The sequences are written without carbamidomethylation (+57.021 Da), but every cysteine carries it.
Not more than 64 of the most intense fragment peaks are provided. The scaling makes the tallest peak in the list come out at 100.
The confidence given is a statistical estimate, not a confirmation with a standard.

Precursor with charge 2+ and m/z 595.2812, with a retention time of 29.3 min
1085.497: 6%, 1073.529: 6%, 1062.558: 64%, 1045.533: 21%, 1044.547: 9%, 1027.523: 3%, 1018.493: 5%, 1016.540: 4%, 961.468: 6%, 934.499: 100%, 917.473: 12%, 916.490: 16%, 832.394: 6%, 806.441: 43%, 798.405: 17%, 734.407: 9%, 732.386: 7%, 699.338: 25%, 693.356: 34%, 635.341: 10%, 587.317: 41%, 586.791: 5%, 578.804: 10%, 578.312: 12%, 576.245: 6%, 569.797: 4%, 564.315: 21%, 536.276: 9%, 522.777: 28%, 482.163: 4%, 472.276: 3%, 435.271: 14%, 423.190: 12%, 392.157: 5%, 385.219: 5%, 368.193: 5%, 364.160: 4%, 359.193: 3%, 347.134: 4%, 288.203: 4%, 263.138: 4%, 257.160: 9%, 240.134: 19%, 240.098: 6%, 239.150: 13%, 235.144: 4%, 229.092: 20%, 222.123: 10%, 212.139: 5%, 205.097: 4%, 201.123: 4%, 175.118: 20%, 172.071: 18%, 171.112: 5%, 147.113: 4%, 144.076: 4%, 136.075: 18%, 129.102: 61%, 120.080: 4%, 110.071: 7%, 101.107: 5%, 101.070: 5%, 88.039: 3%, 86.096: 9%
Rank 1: NGGYVYIM(ox)EK (secure)
Molecular formula: C53H80N12O17S; Monoisotopic mass: 1188.5485 Da; Intensity explained: 29%; Precursor neutral mass: 1188.548 Da; Residues the ladder does not order: N1-G2, M8-E9
Matched peaks: {"imm L/I": 86.096, "imm K": 101.107, "y1-18": 129.102, "imm Y": 136.075, "a2": 144.076, "y1": 147.113, "b2": 172.071, "b3": 229.092, "y3-64": 359.193, "a4": 364.160, "b4": 392.157, "y3": 423.190, "y4-64": 472.276, "y4": 536.276, "y5-64": 635.341, "y5": 699.338, "y6-64": 734.407, "y6": 798.405, "y7": 961.468, "y8": 1018.493}
Further peaks fit a co-eluting peptide: KQQLEEFIR (2+, m/z 595.83): y1 175.118, b2 257.160, y2 288.203, b3 385.219, y3 435.271, y4 564.315, y5 693.356, y6 806.441, y7 934.499, b8 1016.540, y8 1062.558

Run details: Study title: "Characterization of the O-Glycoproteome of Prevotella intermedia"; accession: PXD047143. This sample is of Prevotella intermedia ATCC 25611 = DSM 20706 origin. The sample: strain: ATCC 25611. Proteins were cut into peptides with trypsin. Acquisition was done on Orbitrap Fusion Lumos.